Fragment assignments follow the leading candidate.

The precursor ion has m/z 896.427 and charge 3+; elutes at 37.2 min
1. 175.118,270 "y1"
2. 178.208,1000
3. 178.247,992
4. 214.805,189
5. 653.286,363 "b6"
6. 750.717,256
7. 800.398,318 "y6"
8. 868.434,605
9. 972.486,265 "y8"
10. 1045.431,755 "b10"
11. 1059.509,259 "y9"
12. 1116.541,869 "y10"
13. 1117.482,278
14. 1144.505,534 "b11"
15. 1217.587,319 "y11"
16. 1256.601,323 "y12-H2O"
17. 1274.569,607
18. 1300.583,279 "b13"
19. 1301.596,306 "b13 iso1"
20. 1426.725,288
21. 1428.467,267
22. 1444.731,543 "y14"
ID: SVDDHVTSGM[Oxidation]VVGLGTGSTAYYAVER
Confidence: 0.90
Modifications: oxidation on M10; Chemical formula: C114H179N31O42S; Theoretical neutral mass: 2686.2545 Da; Intensity explained: 55%; Bonds covered: 11 of 25; From protein: Uncharacterized protein (I4F81_008456, A0ACC3C727); Protein positions: 15-40; Precursor neutral mass: 2686.259 Da; Residues whose order the peaks leave open: S1-V6, T7-M10, L14-G15, T19-A20, Y21-E25

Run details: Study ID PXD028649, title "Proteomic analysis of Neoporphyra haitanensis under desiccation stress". The specimen is from Pyropia haitanensis. Recorded for this sample: material: thalli; treatment: desiccation to 5% relative water content. Digestion protease: trypsin. MS instrument: Orbitrap Fusion Lumos | fragmentation: HCD.